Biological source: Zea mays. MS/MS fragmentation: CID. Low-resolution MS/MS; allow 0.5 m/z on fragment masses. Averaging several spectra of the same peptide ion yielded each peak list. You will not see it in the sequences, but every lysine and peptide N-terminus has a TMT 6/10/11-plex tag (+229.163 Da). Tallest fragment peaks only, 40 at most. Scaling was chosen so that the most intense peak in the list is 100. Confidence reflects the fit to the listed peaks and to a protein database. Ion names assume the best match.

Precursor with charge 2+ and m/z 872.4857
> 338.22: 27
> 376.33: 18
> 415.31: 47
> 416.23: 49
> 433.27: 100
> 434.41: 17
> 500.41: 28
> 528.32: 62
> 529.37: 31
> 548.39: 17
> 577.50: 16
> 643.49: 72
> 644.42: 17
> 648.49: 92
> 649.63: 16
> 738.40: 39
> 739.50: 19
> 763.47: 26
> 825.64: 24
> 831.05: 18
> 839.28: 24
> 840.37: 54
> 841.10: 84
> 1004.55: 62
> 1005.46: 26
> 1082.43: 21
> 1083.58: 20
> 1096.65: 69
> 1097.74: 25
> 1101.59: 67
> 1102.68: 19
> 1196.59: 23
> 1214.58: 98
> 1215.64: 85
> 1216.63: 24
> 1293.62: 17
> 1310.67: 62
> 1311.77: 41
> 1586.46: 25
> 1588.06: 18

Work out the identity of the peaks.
{"y1": 376.33, "y2-H2O": 415.31, "b2": 416.23, "y2": 433.27, "y2 isotope": 434.41, "y4": 577.50, "b4": 643.49, "b4 isotope": 644.42, "y5": 648.49, "y5 isotope": 649.63, "y6": 763.47, "a6": 825.64, "y8": 1004.55, "y8 isotope": 1005.46, "b8": 1096.65, "b8 isotope": 1097.74, "y9": 1101.59, "y9 isotope": 1102.68, "b11-H2O": 1293.62}

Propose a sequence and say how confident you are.
GELNPLQDASGGK
P(correct): 99%
Other contenders: none